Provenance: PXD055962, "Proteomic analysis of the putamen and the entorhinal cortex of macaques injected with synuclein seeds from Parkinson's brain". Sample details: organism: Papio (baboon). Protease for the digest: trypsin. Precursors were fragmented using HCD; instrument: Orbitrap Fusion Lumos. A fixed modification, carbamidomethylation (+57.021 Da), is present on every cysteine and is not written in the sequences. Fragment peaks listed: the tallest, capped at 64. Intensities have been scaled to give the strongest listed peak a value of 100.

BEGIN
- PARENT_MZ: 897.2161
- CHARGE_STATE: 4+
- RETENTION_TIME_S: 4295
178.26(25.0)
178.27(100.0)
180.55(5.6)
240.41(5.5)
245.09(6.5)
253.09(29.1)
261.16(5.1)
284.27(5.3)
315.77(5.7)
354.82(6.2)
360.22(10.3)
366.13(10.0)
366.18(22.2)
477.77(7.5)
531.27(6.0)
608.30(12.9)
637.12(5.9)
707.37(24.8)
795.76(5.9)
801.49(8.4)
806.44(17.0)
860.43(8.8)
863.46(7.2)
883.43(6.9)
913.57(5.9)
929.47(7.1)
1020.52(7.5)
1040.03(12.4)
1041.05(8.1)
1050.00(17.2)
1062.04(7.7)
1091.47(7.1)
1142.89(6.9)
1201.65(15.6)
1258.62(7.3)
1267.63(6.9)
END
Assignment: DHIIEVVGSSM(+15.99)PLIGDHQDEDKQLIVELVVNK
Confidence: 90%
Other candidates: none
Modified residues: oxidation on M11; Matched intensity: 36%; Protein match: Synapsin-1 (SYN1, A0A096NAC9); Position in protein: 382-413; Order not shown by the fragments: D1-H2, I4-E5, S9-M11, P12-I14, G15-L24, I25-V29, N31-K32
Fragment assignments: b2 (253.09), y2 (261.16), y3 (360.22), b3 (366.18), b5 (608.30), b6 (707.37), b7 (806.44), b8 (863.46), y8 (913.57), y18++ (1040.03), y21++ (1201.65)